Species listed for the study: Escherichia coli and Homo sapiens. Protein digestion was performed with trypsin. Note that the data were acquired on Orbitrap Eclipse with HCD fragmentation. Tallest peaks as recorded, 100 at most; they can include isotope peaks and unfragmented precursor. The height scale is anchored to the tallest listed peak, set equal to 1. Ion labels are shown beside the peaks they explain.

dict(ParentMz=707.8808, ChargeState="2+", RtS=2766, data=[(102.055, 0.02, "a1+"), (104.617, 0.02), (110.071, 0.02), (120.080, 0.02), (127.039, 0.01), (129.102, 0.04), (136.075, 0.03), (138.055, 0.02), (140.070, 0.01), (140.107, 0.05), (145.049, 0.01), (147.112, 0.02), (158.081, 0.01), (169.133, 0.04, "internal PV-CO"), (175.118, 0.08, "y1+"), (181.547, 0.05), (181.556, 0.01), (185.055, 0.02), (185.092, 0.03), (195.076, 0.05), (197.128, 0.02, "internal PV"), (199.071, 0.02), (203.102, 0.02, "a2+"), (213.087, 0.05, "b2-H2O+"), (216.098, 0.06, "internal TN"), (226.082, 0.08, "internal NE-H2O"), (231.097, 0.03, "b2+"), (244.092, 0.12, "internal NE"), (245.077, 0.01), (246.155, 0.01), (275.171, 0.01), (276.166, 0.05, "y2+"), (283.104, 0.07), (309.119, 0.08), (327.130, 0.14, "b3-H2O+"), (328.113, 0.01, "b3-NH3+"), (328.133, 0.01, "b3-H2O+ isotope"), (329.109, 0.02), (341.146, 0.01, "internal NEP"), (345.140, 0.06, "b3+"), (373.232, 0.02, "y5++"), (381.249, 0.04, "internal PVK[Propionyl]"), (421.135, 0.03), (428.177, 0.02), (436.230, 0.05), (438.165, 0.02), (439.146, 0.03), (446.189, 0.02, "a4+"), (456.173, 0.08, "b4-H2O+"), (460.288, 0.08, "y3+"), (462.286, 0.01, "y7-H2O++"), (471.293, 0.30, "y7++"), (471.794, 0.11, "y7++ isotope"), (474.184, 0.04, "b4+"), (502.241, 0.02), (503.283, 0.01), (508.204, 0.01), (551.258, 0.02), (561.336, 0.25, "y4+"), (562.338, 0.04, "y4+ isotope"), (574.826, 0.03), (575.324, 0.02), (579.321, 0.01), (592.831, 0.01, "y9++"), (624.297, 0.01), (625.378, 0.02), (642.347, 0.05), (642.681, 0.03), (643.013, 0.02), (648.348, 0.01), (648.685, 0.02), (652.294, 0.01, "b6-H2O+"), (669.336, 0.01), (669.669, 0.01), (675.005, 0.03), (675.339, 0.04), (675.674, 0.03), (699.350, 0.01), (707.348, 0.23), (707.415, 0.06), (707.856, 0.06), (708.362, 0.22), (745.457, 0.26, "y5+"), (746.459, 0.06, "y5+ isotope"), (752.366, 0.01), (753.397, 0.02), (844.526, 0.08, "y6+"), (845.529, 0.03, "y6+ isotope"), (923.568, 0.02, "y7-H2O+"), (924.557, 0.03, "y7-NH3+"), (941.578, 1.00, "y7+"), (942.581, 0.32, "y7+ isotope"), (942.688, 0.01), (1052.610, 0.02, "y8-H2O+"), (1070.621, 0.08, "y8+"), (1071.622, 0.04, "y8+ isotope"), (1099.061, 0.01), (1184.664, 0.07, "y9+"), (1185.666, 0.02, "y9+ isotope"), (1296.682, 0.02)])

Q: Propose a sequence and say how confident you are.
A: ETNEPVK[Propionyl]TK[Propionyl]TR
Posterior probability: 0.90
Other candidates: none in contention

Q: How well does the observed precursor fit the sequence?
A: Calculated m/z 707.8805 implies an error of +0.5 ppm.

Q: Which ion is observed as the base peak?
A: For m/z 941.578, the assignment is y7+: the last 7 residues (PVKTKTR), charge 1+.